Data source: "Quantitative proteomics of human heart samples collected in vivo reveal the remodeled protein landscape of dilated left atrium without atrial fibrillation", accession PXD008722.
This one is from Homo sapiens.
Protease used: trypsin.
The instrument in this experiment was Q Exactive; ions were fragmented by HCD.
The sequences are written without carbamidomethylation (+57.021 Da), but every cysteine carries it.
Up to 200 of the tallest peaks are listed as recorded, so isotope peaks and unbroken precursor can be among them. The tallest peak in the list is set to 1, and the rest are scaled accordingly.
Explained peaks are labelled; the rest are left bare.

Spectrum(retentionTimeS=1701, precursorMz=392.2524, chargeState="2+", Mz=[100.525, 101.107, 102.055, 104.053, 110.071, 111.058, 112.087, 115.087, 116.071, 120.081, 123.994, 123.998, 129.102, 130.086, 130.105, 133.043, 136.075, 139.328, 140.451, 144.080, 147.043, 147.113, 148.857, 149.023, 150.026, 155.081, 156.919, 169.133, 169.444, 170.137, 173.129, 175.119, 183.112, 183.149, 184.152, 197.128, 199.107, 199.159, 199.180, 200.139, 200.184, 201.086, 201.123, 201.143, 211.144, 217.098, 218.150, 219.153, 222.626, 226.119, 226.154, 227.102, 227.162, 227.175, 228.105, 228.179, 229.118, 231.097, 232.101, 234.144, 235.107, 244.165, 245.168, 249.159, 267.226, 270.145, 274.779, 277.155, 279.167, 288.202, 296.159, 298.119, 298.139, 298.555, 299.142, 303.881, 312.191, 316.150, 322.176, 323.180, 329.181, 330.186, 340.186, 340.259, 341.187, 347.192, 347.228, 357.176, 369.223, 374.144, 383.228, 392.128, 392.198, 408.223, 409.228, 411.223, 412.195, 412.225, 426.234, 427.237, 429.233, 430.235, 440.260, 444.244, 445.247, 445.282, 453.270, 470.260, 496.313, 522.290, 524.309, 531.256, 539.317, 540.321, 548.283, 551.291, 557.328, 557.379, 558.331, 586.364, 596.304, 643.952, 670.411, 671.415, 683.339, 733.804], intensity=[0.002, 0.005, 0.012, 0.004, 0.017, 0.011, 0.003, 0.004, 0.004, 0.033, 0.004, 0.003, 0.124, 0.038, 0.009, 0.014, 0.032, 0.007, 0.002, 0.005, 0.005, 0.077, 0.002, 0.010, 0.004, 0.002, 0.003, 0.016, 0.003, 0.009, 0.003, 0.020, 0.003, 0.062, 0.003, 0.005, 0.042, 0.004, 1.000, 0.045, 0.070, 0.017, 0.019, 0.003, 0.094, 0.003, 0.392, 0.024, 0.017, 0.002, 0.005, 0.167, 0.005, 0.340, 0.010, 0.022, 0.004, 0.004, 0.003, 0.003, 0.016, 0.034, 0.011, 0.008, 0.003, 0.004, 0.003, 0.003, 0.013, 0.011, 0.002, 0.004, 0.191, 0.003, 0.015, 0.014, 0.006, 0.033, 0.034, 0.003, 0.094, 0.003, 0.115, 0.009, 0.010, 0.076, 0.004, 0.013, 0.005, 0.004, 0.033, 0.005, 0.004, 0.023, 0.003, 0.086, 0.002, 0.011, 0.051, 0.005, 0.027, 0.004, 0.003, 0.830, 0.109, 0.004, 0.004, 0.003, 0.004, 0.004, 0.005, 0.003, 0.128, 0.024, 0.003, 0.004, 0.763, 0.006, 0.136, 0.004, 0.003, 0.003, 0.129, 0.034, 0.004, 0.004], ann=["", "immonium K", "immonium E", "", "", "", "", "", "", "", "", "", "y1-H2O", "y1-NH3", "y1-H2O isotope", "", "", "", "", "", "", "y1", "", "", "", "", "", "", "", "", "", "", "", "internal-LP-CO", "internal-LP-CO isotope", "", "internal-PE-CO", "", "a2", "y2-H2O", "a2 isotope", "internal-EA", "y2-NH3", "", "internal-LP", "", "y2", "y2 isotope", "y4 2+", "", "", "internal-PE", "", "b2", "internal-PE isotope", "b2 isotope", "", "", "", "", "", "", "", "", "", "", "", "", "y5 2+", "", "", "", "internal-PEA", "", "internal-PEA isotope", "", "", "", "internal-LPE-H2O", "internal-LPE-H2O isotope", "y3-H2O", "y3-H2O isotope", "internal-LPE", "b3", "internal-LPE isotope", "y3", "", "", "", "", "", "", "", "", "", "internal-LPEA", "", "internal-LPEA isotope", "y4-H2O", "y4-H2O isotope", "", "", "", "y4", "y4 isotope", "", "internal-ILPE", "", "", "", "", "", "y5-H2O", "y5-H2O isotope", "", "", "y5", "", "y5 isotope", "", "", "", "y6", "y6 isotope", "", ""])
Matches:
* LILPEAK | 0.99
PTMs: none
Chemical formula: C37H66N8O10
Theoretical neutral mass: 782.4902 Da
Mass error: +0.1 ppm
Bond coverage: 6 of 6
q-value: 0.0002
Organism: Homo sapiens
Neutral mass: 782.490 Da
Residues whose order the peaks leave open: none